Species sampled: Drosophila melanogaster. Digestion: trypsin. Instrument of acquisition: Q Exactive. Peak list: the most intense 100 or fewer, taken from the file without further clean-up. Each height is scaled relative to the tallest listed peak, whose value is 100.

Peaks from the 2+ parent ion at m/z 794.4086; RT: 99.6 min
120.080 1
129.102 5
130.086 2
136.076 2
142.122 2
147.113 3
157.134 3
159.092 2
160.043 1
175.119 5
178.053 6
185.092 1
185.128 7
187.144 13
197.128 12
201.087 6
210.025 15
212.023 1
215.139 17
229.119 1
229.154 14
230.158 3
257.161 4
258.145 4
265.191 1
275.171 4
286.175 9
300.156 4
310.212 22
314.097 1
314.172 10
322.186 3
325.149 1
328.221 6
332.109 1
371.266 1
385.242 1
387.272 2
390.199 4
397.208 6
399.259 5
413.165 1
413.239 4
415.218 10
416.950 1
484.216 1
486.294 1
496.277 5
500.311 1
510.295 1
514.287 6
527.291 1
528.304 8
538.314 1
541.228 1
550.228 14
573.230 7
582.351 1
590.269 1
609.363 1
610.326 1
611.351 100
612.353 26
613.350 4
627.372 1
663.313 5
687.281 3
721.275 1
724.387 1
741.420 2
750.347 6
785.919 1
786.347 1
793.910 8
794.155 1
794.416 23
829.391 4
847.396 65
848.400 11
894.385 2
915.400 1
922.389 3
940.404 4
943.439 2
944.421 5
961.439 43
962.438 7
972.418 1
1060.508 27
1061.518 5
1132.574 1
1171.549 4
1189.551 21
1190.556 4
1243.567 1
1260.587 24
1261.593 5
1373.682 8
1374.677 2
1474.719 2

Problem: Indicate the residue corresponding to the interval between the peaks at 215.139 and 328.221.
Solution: Measured gap 113.082 versus residue mass 113.084: a match to leucine or isoleucine (L/I).

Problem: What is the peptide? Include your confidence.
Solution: ITLAEVNPSLC[Carbamidomethyl]DQK (confidence 0.99)

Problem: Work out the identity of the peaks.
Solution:
147.113	y1
275.171	y2
390.199	y3
550.228	y4
663.313	y5
750.347	y6
847.396	y7
961.439	y8
1060.508	y9
1189.551	y10
1260.587	y11
1373.682	y12
1474.719	y13
215.139	b2
328.221	b3
399.259	b4
528.304	b5
627.372	b6
741.420	b7
129.102	y1-H2O
130.086	y1-NH3
257.161	y2-H2O
258.145	y2-NH3
829.391	y7-H2O
943.439	y8-H2O
944.421	y8-NH3
1171.549	y10-H2O
1243.567	y11-NH3
197.128	b2-H2O
310.212	b3-H2O
510.295	b5-H2O
609.363	b6-H2O
724.387	b7-NH3
187.144	a2
371.266	a4
500.311	a5
157.134	int(LA-CO)
185.092	int(PS)
185.128	int(LA)
201.087	int(AE)
229.119	int(EV)
286.175	int(TLA)
300.156	int(AEV)
314.172	int(LAE)
413.239	int(LAEV)
415.218	int(TLAE)
573.230	int(PSLC[Carbamidomethyl]D)
848.400	y7 iso1
962.438	y8 iso1
1061.518	y9 iso1
1190.556	y10 iso1
1261.593	y11 iso1
1374.677	y12 iso1

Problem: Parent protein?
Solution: Papilin (Ppn, Q868Z9), residues 369 to 382 (not unique: other genes encoding it, 1).

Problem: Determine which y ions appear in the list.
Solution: y1, y2, y3, y4, y5, y6, y7, y8, y9, y10, y11, y12 and y13.